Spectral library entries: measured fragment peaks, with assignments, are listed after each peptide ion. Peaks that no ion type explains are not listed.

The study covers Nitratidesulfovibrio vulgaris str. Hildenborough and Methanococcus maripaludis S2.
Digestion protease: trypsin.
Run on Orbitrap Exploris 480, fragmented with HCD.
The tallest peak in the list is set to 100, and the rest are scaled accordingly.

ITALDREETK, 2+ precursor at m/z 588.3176
129.102 57 y1-18
130.087 17 y1-17
147.113 78 y1
187.145 42 a2
197.129 15 b2-18
215.140 28 b2
248.160 37 y2
268.166 18 b3-18
481.251 29 y8^2+
531.775 89 y9^2+
662.341 20 y5
777.374 24 y6
890.460 36 y7
928.474 47 b8
961.495 100 y8
1029.525 15 b9
1062.543 71 y9
Confidence: near certain